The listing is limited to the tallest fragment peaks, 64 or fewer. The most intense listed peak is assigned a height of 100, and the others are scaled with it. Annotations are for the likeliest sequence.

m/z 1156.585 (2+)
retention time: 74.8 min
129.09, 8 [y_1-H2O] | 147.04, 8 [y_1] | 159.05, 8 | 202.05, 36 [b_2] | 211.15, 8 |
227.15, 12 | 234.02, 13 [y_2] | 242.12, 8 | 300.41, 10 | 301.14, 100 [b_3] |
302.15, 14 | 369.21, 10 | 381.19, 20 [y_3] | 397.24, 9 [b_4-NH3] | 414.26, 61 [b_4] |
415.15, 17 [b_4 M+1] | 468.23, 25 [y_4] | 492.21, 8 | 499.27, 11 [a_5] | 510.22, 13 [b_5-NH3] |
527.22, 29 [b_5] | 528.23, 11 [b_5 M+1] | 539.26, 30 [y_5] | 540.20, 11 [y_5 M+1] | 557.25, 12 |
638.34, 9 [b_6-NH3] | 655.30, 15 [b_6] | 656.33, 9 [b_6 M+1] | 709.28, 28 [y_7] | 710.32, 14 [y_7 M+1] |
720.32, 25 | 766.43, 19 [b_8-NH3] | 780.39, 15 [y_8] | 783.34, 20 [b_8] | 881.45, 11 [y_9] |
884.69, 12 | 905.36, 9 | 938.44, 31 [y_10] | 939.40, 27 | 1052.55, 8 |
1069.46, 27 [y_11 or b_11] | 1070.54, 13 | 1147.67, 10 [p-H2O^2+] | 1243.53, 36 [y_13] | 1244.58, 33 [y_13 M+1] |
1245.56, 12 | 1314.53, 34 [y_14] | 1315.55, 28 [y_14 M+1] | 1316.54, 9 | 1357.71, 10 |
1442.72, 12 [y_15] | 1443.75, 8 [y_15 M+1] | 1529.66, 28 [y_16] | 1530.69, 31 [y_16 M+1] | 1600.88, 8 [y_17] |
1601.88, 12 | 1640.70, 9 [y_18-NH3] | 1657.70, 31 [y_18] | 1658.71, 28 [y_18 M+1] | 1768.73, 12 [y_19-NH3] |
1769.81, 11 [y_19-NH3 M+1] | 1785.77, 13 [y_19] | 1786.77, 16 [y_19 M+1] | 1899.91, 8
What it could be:
  SNVLLQGASQASSMGTAGLASFSK	99%
Modifications: none
Chemical formula: C97H162N28O35S
Matched intensity: 80%
Bond coverage: 19 of 23
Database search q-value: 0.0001
Source protein: Centriolar coiled-coil protein of 110 kDa (Ccp110, Q7TSH4)
Position in protein: 298-321
Taxon: Mus musculus
Neutral mass: 2311.155 Da

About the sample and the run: Sample origin: Mus musculus. Recorded for this sample: strain: Swiss; material: brain synaptic membrane fraction; time: postnatal day 15; extract: co-immunoprecipitation, on-bead tryptic digest. Protease for the digest: trypsin. These are HCD spectra acquired on Orbitrap Fusion. Fragment tolerance: 0.5 m/z.